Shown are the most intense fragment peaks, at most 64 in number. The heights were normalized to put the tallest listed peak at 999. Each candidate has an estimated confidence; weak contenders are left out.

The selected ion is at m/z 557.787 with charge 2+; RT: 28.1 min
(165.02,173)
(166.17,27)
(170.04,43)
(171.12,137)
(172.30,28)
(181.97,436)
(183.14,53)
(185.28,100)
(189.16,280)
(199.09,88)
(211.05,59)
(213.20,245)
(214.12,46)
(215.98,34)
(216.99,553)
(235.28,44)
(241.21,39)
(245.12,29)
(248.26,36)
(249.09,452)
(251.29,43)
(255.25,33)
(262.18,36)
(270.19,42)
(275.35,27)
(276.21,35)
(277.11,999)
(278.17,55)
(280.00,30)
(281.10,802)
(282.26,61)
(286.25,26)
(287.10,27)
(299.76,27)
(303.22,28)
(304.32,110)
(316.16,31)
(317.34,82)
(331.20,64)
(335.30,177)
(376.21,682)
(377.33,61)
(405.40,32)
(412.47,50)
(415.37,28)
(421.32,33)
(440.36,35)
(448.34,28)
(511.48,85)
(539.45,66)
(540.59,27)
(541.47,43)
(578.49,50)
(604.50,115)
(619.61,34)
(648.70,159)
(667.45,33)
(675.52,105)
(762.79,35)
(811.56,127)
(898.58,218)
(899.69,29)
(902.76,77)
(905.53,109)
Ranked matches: {"SESYSLISTK": "confident"}
Molecular formula: C48H79N11O19; Calculated monoisotopic mass: 1113.5554 Da; Bond coverage: 7 of 9; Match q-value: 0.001; Stretches of unproven order: S1-E2, T9-K10
Explained peaks: 189.16 is a2 | 199.09 is b2-H2O | 216.99 is b2 | 248.26 is y2 | 276.21 is a3 | 281.10 is y5^2 | 286.25 is b3-H2O | 304.32 is b3 | 317.34 is y3-H2O | 335.30 is y3 | 448.34 is y4 | 648.70 is y6 | 667.45 is b6 | 811.56 is y7 | 898.58 is y8 | 899.69 is y8 13C

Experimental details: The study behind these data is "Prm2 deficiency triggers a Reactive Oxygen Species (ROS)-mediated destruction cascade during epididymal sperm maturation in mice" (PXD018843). The sample was obtained from Mus musculus. Digestion: trypsin. The instrument was LTQ Orbitrap Elite, and the fragmentation method was CID. Fragment tolerance: 0.5 m/z.